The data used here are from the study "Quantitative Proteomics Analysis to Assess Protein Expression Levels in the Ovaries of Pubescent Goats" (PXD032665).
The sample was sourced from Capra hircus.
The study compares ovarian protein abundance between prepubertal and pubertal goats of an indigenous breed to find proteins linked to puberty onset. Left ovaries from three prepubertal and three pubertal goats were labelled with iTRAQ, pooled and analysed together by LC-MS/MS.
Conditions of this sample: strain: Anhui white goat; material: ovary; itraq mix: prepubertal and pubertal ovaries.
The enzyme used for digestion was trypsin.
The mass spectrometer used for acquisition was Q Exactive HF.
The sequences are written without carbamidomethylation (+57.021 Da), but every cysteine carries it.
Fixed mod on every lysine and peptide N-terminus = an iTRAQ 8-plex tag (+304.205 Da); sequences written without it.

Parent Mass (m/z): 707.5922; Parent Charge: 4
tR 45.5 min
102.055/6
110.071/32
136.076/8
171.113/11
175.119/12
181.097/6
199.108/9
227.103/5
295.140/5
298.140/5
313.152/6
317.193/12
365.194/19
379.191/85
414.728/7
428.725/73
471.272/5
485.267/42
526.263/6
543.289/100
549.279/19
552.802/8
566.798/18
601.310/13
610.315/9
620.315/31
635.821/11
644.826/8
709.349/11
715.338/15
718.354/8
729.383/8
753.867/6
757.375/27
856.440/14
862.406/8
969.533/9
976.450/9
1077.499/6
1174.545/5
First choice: EDAHVLYSSEAFPTNFGDPEAAR
Assignment confidence: 0.99
Formula: C118[13C]7H183N32[15N]O42; Matched intensity: 93%; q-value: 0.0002; Source protein: Serpin domain-containing protein (LOC102175387, A0A452F854); Location: 151-173; Residues whose order the peaks leave open: E1-D2, S9-E10, G17-D18, P19-E20
Explained peaks: {"immonium E": 102.055, "immonium H": 110.071, "immonium Y": 136.076, "int(PT-CO)": 171.113, "y1": 175.119, "int(PT-H2O)": 181.097, "int(PT)": 199.108, "int(PE)": 227.103, "int(PTN-H2O)": 295.140, "int(PEA)": 298.140, "int(PTN)": 313.152, "y3": 317.193, "b4²⁺": 379.191, "b5²⁺": 428.725, "b6²⁺": 485.267, "y5-NH3": 526.263, "y5": 543.289, "b2": 549.279, "b7²⁺": 566.798, "b8-H2O²⁺": 601.310, "b8²⁺": 610.315, "b3": 620.315, "b9-H2O²⁺": 644.826, "b10-H2O²⁺": 709.349, "y7": 715.338, "b10²⁺": 718.354, "a4": 729.383, "b11²⁺": 753.867, "b4": 757.375, "b5": 856.440, "y8": 862.406, "b6": 969.533, "y9": 976.450, "y10": 1077.499, "y11": 1174.545}